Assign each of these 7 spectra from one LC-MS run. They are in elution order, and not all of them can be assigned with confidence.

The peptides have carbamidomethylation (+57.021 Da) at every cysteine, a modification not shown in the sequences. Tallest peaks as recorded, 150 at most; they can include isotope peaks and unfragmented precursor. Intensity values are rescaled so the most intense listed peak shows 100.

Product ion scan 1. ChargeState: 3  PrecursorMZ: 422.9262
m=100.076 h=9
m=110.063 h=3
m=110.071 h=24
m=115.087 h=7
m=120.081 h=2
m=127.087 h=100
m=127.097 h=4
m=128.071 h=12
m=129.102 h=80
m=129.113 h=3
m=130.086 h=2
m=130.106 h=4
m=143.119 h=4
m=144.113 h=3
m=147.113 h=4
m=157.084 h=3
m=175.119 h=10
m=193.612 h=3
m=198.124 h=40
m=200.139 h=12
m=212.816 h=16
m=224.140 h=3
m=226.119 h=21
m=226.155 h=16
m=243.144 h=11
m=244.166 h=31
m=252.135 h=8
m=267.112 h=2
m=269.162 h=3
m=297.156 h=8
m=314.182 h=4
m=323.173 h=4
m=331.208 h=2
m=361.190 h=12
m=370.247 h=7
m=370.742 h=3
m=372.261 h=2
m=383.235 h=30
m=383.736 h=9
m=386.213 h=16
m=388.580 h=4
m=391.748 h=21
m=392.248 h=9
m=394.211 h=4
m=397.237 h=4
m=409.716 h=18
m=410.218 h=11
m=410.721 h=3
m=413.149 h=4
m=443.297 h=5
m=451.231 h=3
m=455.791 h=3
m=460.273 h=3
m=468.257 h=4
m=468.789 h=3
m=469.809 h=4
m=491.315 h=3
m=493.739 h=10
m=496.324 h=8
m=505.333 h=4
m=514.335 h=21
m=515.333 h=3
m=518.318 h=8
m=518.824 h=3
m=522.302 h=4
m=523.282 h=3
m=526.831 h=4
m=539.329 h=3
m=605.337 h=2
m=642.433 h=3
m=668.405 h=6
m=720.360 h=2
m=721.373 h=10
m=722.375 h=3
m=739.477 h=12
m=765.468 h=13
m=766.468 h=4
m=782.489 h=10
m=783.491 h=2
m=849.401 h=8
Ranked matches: not identified

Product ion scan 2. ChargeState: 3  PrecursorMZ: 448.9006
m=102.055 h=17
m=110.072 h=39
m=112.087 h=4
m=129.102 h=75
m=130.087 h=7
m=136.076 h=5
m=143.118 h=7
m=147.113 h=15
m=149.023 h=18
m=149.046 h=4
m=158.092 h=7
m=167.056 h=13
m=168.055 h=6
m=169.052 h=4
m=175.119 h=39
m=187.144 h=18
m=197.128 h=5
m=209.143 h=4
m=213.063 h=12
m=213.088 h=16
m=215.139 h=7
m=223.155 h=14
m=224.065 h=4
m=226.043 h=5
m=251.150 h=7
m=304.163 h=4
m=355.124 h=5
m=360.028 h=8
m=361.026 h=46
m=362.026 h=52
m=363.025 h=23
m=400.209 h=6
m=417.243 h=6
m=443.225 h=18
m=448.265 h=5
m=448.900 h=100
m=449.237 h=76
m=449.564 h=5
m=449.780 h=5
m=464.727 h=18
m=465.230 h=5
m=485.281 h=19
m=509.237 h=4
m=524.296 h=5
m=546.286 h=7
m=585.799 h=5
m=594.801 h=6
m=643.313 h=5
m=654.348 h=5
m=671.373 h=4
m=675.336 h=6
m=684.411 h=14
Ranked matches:
1) RVREEEELER (confidence 95%)
Peak annotations: 102.055 imm. E, 112.087 imm. R-NH3, 158.092 y1-NH3+, 175.119 y1+, 304.163 y2+, 400.209 b6++, 417.243 y3+, 443.225 precursor-NH3+++, 448.900 precursor+++, 449.237 precursor+++ isotope, 464.727 b7++, 465.230 b7++ isotope, 524.296 b4-NH3+, 546.286 y4+, 585.799 b9++, 594.801 y9++, 675.336 y5+

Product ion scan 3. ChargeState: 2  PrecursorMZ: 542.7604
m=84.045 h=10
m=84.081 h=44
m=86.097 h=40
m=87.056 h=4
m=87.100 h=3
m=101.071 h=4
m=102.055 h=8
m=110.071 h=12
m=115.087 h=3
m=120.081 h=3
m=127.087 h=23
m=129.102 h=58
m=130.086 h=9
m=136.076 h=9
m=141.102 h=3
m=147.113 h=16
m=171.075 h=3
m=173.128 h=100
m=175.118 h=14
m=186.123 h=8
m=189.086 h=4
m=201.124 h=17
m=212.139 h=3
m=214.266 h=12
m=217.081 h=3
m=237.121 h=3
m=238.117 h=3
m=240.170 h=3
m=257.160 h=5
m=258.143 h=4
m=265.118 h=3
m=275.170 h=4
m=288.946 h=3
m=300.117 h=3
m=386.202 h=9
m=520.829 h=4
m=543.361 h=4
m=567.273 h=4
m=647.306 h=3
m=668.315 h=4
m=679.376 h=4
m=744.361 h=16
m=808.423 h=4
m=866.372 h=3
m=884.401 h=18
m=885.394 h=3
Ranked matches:
1) SLSETYEQK (confidence 85%)
Peak annotations: 84.045 imm. E-H2O, 84.081 imm. K-NH3, 86.097 imm. L/I, 87.100 imm. L/I isotope, 101.071 imm. Q, 102.055 imm. E, 129.102 y1-H2O+, 130.086 y1-NH3+, 136.076 imm. Y, 147.113 y1+, 173.128 a2+, 189.086 int SE-CO, 201.124 b2+, 217.081 int SE, 237.121 int TY-CO, 257.160 y2-H2O+, 258.143 y2-NH3+, 265.118 int TY, 275.170 y2+, 386.202 y3-H2O+, 567.273 y4+, 668.315 y5+, 866.372 y7-H2O+, 884.401 y7+

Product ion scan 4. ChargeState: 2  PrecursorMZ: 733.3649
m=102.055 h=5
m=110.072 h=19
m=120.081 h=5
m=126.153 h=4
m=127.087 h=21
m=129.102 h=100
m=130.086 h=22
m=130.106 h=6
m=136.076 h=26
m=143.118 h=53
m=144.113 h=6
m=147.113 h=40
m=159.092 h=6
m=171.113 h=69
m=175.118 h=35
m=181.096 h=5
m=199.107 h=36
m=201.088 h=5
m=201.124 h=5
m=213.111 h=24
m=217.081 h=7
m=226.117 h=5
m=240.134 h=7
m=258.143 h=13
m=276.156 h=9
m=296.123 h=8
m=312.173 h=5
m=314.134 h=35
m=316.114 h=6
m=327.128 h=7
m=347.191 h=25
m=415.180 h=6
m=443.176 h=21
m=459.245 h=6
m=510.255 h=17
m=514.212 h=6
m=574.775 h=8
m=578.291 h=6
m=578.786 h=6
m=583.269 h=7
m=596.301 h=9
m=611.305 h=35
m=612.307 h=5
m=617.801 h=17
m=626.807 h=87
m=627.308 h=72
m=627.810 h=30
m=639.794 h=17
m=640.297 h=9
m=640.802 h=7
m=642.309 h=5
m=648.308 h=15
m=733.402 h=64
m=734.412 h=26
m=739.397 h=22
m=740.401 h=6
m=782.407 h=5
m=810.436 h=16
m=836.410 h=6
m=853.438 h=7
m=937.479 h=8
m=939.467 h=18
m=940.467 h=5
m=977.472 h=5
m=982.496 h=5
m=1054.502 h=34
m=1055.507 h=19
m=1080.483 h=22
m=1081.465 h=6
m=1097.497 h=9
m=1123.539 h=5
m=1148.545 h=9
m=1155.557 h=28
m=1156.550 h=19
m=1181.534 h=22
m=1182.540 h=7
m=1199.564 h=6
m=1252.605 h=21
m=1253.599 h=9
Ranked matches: not identified

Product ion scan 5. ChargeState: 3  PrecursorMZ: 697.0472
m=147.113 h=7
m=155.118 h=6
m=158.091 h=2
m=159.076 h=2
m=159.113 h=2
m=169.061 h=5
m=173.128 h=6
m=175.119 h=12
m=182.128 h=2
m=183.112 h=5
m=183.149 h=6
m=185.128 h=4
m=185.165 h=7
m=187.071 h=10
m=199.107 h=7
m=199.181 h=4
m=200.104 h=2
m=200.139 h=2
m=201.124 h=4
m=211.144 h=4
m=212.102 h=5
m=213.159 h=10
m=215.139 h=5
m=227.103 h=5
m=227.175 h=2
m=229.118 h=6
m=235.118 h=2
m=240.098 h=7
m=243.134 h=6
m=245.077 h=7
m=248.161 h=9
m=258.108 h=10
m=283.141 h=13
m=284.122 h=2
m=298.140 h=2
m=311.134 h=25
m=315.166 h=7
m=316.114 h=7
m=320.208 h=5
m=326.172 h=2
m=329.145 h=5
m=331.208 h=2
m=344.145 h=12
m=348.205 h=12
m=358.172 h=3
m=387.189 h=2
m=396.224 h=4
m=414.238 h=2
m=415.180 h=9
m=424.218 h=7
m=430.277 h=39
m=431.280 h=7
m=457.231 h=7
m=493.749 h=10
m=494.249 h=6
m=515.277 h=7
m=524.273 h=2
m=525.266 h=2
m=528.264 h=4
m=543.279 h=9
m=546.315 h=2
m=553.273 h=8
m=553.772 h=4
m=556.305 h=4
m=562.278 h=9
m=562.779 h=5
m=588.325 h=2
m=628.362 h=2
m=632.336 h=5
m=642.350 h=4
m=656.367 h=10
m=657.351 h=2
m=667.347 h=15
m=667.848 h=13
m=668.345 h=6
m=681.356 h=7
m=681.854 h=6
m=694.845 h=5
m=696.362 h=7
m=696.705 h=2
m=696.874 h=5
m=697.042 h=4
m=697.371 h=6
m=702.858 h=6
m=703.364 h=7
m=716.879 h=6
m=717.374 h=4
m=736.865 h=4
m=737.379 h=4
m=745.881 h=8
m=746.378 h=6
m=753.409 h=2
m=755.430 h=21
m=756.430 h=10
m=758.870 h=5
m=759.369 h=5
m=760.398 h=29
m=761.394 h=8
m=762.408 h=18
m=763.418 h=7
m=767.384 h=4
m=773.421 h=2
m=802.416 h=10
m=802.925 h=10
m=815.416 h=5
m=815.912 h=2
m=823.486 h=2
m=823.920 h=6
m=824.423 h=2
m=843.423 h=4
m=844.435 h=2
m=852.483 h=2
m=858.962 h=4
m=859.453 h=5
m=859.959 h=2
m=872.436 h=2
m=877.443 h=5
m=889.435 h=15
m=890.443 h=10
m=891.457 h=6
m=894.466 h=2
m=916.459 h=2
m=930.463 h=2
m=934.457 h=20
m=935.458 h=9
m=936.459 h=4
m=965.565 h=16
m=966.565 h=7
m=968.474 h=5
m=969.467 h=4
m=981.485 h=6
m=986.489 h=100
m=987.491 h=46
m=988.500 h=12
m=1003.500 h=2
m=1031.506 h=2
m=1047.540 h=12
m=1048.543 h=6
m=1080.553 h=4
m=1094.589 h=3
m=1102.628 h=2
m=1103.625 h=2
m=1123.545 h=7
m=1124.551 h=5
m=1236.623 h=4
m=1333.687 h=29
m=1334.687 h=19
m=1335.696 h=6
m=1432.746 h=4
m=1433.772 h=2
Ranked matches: not identified

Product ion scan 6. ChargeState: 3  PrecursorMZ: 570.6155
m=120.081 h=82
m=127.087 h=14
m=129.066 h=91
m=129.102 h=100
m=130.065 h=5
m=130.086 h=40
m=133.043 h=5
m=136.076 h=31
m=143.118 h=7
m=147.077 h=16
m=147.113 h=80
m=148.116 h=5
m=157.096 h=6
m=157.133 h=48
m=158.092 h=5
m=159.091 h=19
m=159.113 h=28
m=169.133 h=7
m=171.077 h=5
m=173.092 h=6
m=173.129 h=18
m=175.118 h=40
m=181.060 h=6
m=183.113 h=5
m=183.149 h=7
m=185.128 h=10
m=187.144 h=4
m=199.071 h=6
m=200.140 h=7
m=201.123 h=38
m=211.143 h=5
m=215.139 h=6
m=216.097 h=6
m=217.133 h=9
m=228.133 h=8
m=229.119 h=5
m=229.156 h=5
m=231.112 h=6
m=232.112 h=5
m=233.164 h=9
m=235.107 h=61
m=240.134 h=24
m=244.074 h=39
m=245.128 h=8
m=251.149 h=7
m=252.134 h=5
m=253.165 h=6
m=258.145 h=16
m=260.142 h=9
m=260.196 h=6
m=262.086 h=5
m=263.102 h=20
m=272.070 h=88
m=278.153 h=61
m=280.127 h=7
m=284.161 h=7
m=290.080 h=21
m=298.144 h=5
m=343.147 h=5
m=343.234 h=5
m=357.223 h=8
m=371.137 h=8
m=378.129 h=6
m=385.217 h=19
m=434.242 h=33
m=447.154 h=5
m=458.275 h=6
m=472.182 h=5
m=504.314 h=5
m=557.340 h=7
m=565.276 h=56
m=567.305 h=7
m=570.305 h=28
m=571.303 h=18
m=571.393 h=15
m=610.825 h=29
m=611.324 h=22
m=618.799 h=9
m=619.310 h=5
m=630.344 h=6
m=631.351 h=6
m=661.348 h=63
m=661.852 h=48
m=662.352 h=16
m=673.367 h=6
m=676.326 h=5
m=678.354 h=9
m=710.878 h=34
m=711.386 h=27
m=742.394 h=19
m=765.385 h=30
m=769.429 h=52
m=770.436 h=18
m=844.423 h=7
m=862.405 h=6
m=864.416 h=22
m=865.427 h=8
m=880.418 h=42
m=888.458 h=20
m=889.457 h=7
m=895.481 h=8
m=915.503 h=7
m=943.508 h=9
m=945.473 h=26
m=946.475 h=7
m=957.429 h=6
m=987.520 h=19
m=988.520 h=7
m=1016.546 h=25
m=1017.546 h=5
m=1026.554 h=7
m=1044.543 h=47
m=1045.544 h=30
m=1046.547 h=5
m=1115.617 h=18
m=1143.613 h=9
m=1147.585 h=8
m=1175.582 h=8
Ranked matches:
1) ECVTSLRPFADGVMK (confidence 98%)
Peak annotations: 120.081 imm. F, 129.102 y1-H2O+, 130.086 y1-NH3+, 133.043 imm. C(cam), 147.113 y1+, 148.116 y1+ isotope, 260.142 y2-H2O+, 262.086 a2+, 272.070 b2-H2O+, 278.153 y2+, 290.080 b2+, 357.223 int SLR, 371.137 b3-H2O+, 434.242 y4+, 472.182 b4-H2O+, 567.305 y10++, 610.825 y11++, 611.324 y11++ isotope, 661.348 y12++, 661.852 y12++ isotope, 662.352 y12++ 2nd isotope, 710.878 y13++, 711.386 y13++ isotope

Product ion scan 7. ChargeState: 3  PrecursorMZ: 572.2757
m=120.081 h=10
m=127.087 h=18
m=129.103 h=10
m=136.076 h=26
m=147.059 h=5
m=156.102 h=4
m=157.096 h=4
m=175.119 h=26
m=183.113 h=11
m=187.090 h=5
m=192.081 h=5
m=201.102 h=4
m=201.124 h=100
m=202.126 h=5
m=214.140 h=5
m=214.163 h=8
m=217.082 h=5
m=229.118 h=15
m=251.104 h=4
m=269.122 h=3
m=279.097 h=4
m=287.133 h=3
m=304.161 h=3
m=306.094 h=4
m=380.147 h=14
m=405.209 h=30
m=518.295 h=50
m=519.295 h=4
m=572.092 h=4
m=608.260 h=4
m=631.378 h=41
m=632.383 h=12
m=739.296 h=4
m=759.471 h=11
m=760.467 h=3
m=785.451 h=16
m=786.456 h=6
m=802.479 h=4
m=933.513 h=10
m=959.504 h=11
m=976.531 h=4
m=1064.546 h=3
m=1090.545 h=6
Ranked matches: unidentified

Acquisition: Organism of origin: Dreissena polymorpha. Peptides were generated by digestion with trypsin. Instrument = Q Exactive HF.